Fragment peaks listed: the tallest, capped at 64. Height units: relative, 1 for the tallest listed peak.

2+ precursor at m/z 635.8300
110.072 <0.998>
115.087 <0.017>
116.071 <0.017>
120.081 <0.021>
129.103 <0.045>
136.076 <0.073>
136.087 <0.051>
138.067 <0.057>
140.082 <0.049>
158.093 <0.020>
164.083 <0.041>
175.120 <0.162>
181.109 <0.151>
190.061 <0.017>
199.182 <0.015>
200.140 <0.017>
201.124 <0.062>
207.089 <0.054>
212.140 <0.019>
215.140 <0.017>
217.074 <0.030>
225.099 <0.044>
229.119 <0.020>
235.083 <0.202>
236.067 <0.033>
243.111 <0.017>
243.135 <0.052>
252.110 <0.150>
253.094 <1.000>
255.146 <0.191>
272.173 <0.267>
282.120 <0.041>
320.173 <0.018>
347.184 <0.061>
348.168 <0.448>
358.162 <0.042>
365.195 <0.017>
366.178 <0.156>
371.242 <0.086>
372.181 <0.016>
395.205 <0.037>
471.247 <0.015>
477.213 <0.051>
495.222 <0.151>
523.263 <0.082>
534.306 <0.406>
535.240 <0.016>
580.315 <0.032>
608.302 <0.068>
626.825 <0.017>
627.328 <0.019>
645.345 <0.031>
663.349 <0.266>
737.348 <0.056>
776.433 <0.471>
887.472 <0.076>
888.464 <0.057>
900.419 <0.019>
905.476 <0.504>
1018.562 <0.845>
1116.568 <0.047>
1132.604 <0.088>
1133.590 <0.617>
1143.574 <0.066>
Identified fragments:
110.07: immonium H
136.08: immonium Y
158.09: y1-NH3
175.12: y1
201.12: internal N(deam)I-CO
215.14: internal IE-CO
225.10: a2
229.12: internal N(deam)I
235.08: b2-H2O
236.07: b2-NH3
243.14: internal IE
253.09: b2
255.15: y2-NH3
272.17: y2
348.17: b3-H2O
358.16: internal N(deam)IE
366.18: b3
371.24: y3
372.18: internal EIE
471.25: internal N(deam)IEI
477.21: b4-H2O
495.22: b4
534.31: y4
535.24: internal EIEY
580.32: a5
608.30: b5
626.83: parent-H2O++
627.33: parent-H2O++ isotope
663.35: y5
737.35: b6
776.43: y6
887.47: y7-H2O
900.42: b7
905.48: y7
1018.56: y8
1116.57: y9-NH3
1133.59: y9
Peptide call: HN(deam)IEIEYVPR (0.99)
Mods: deamidation on N2; Chemical formula: C57H87N15O18; Theoretical neutral mass: 1269.6354 Da; Matched intensity: 86%; From protein: Leucine-rich repeat and immunoglobulin-like domain-containing nogo receptor-interacting protein 1 (LINGO1, Q96FE5); Taxon: Homo sapiens; Neutral mass: 1269.645 Da; Order not fixed by the main ion series: none

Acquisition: Biological source: Homo sapiens. Proteolysis was carried out with trypsin. Fragmentation was carried out by HCD.